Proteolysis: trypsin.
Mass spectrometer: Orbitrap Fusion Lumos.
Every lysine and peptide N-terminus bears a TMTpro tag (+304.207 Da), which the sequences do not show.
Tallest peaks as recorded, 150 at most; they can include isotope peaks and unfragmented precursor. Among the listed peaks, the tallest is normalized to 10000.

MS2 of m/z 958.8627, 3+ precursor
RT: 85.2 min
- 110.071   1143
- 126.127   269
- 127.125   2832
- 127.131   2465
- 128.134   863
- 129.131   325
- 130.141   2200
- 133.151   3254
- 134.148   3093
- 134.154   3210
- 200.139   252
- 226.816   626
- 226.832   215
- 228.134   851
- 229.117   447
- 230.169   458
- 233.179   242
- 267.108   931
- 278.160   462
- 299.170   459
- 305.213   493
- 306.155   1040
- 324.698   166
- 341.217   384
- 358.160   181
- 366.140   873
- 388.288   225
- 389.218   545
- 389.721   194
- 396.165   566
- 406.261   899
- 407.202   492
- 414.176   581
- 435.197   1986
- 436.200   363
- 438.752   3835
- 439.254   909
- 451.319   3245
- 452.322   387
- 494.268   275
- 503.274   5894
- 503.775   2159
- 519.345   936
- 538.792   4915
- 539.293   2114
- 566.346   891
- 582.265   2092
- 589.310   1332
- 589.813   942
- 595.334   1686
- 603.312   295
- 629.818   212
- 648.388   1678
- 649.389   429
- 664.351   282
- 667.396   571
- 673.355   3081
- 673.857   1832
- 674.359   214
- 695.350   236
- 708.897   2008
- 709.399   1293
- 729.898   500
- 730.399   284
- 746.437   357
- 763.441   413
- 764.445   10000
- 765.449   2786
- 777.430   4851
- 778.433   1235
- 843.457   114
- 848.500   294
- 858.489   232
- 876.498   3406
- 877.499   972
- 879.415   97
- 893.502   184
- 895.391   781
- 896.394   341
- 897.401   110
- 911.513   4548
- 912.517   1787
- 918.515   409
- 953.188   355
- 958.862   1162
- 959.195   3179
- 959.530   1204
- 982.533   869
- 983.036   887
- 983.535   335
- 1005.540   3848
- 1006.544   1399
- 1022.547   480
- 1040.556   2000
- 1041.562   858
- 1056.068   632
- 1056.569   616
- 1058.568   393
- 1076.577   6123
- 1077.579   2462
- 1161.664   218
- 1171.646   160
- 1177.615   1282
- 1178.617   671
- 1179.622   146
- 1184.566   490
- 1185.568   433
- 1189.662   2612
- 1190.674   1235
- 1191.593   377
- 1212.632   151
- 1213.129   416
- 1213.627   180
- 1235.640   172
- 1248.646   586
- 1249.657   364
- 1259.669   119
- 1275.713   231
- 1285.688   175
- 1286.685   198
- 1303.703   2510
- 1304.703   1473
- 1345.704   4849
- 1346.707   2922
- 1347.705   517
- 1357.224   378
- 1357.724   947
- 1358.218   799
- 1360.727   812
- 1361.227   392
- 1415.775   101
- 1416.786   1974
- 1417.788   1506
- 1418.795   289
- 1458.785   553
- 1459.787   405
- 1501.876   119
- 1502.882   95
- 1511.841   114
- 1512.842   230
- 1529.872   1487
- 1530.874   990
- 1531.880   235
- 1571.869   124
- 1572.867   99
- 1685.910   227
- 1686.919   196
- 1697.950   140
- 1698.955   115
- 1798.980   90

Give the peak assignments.
451.319	y1
566.346	y2
667.396	y3
764.445	y4
911.513	y5
1040.556	y6
1177.615	y7
589.310	y7^2
1248.646	y8
1345.704	y9
673.355	y9^2
1458.785	y10
729.898	y10^2
1571.869	y11
1685.910	y12
843.457	y12^2
406.261	b1
519.345	b2
648.388	b3
777.430	b4
876.498	b5
1005.540	b6
1076.577	b7
1189.662	b8
1303.703	b9
1416.786	b10
1529.872	b11
1697.950	b13
982.533	b15^2
1056.068	b16^2
1212.632	b19^2
746.437	y4-H2O
893.502	y5-H2O
1022.547	y6-H2O
664.351	y9-H2O^2
858.489	b5-H2O
1058.568	b7-H2O
1171.646	b8-H2O
1285.688	b9-H2O
1286.685	b9-NH3
1512.842	b11-NH3
848.500	a5
1161.664	a8
1275.713	a9
1501.876	a11
953.188	prec-NH3^3
958.862	prec^3
200.139	IN-CO internal
228.134	IN internal
229.117	EV internal
267.108	HE internal
299.170	AIN internal
306.155	PAH internal
341.217	INL internal
358.160	EEV internal
396.165	HEF-H2O internal
414.176	HEF internal
435.197	PAHE internal
582.265	PAHEF internal
110.071	H immonium
305.213	whole tag
126.127	tag reporter
127.125	tag reporter
127.131	tag reporter
128.134	tag reporter
129.131	tag reporter
130.141	tag reporter
133.151	tag reporter
134.148	tag reporter
134.154	tag reporter
436.200	PAHE internal isotope
452.322	y1 isotope
589.813	y7^2 isotope
649.389	b3 isotope
673.857	y9^2 isotope
674.359	y9^2 2nd isotope
730.399	y10^2 isotope
765.449	y4 isotope
778.433	b4 isotope
877.499	b5 isotope
912.517	y5 isotope
959.195	prec^3 isotope
959.530	prec^3 2nd isotope
983.036	b15^2 isotope
983.535	b15^2 2nd isotope
1006.544	b6 isotope
1041.562	y6 isotope
1056.569	b16^2 isotope
1077.579	b7 isotope
1178.617	y7 isotope
1179.622	y7 2nd isotope
1190.674	b8 isotope
1213.129	b19^2 isotope
1213.627	b19^2 2nd isotope
1249.657	y8 isotope
1304.703	b9 isotope
1346.707	y9 isotope
1347.705	y9 2nd isotope
1417.788	b10 isotope
1418.795	b10 2nd isotope
1459.787	y10 isotope
1502.882	a11 isotope
1530.874	b11 isotope
1531.880	b11 2nd isotope
1572.867	y11 isotope
1686.919	y12 isotope
1698.955	b13 isotope

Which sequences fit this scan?
TLEEVEAINLLPAHEFPTDK 99%

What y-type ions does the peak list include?
y1, y2, y3, y4, y5, y6, y7, y8, y9, y10, y11 and y12.

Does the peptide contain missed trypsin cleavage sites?
No.